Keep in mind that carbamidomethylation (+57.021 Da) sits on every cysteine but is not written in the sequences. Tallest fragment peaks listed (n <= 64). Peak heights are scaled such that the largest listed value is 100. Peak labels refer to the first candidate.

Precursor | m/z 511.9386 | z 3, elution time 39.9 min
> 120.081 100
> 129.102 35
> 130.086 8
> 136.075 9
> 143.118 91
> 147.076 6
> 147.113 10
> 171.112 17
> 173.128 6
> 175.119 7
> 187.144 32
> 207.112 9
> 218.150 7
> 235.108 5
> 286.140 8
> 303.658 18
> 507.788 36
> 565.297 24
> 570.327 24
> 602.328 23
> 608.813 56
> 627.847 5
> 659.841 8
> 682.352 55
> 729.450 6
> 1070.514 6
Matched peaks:
ion	m/z
y1	147.113
y2	218.150
y10++	507.788
y11++	565.297
y12++	608.813
y13++	682.352
b2	171.112
y1-H2O	129.102
y1-NH3	130.086
a2	143.118
int(FS-CO)	207.112
int(FS)	235.108
int(DGI)	286.140
imm. F	120.081
Best candidate: GIFSDGIDRLGGQAK, 99%
Mods: none
Calculated monoisotopic mass: 1532.7947 Da
Error: -0.5 ppm
Explained intensity: 76%
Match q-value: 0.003
Order not fixed by the main ion series: G1-I2, G6-Q13

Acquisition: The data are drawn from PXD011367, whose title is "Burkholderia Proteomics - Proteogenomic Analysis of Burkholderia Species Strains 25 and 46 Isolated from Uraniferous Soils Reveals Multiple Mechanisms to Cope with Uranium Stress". Derived from Burkholderia sp. H5.7(2011). Conditions of this sample: strain: SRS-46; genome: SAMN08567954; material: cells; treatment: untreated (no uranium); dose: 0 µM uranium; time: 1 day; medium: 4 M medium with 0.04% yeast extract. Protease: trypsin. These spectra were measured on Q Exactive.